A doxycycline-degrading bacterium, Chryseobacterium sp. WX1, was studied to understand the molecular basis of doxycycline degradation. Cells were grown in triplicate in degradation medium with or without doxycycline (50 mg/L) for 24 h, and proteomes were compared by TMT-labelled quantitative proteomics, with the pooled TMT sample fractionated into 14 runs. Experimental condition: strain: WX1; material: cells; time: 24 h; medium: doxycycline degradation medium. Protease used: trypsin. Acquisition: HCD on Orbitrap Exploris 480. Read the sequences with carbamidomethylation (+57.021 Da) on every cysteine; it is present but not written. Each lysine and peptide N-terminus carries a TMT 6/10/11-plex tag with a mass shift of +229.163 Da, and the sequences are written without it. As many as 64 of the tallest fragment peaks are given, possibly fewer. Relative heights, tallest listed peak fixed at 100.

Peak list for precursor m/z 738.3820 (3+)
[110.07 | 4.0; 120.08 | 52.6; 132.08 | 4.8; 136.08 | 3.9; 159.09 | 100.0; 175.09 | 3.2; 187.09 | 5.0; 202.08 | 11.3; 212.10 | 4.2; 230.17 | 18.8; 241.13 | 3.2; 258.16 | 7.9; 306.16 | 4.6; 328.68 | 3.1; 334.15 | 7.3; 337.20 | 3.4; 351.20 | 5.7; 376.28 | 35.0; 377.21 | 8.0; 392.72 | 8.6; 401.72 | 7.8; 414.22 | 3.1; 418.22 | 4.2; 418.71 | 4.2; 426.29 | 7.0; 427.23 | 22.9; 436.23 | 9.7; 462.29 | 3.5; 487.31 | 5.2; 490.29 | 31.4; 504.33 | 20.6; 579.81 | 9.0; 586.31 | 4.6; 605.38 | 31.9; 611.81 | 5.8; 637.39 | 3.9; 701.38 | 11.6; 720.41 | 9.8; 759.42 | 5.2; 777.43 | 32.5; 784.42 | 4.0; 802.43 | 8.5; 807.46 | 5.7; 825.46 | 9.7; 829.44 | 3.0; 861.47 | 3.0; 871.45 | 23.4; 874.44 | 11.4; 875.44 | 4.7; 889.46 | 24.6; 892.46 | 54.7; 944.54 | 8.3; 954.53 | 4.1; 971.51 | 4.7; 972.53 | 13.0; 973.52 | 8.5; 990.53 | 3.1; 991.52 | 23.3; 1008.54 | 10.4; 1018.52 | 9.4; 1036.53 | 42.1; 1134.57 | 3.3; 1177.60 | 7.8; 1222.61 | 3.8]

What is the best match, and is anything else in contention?
M[+15.9949]LPNTSFWVDGDTQK [confident, 99%]

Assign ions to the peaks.
120.08  immonium F
159.09  immonium W
212.10  int(PN)
230.17  cleaved tag
306.16  int(FW-28)
334.15  int(FW)
376.28  y1
377.21  b1
426.29  b2-64
462.29  a2
487.31  y2-17
490.29  b2
504.33  y2
605.38  y3
637.39  b4-64
701.38  b4
720.41  y4
759.42  y5-18
777.43  y5
784.42  b5-18
802.43  b5
825.46  b6-64
861.47  a6
871.45  b6-18
874.44  y6-18
875.44  y6-17
889.46  b6
892.46  y6
972.53  b7-64
973.52  y7-18
991.52  y7
1008.54  a7
1018.52  b7-18
1036.53  b7
1177.60  y8
1222.61  b8

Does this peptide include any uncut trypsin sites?
None were missed.